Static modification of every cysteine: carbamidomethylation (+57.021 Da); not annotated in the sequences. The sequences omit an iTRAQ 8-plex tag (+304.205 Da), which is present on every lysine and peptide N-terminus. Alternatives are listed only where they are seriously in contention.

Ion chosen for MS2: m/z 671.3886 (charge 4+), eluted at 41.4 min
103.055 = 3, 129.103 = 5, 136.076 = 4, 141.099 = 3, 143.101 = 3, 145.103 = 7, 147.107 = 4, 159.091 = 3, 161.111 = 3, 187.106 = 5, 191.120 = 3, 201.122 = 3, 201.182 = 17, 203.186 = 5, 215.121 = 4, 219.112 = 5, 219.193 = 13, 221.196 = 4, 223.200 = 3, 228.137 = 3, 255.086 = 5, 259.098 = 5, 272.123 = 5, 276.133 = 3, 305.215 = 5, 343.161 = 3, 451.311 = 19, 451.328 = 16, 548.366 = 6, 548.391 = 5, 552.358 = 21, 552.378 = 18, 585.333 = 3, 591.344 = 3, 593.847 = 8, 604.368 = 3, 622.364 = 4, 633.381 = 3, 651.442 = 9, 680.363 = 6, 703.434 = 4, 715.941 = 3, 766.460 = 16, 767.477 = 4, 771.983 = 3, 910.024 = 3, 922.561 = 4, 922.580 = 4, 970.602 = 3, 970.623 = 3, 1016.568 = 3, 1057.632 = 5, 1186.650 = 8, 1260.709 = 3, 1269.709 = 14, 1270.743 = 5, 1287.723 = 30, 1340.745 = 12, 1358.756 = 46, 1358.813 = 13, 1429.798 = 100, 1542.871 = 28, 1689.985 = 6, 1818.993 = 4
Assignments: 191.12 -> internal-FA-28, 201.12 -> internal-IS, 219.11 -> internal-FA, 272.12 -> internal-GVD, 276.13 -> internal-FAG, 305.22 -> tag ion, 343.16 -> internal-AGVD, 451.31 -> y1, 552.36 -> y2, 585.33 -> b8-17^2+, 593.85 -> b8^2+, 651.44 -> y3, 703.43 -> b3, 766.46 -> y4, 922.56 -> y6, 970.60 -> b6, 1016.57 -> b17^2+, 1057.63 -> b7, 1186.65 -> b8, 1269.71 -> b9-18, 1287.72 -> b9, 1340.75 -> b10-18, 1358.76 -> b10, 1429.80 -> b11, 1542.87 -> b12
Candidate sequences:
* ERLPGISETAAIFAGVDVTK (confident)
Mods: only the fixed ones | Formula: C106[13C]14H200N30[15N]2O36 | Calculated mass: 2681.5213 Da | Error: +1.5 ppm | Share of listed intensity explained: 63% | Backbone bonds with an ion: 13 of 19 | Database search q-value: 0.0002 | Precursor neutral mass: 2681.525 Da | Stretches of unproven order: E1-L3, P4-I6, F13-A14, G15-V16

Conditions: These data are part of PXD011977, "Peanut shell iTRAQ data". Sample origin: Arachis hypogaea. Sample details: run type: fraction series; material: shell; extract: high-pH reversed-phase peptide fraction; itraq channels: mixed treatment conditions. Digestion of the proteins employed trypsin. Instrument used: TripleTOF 5600.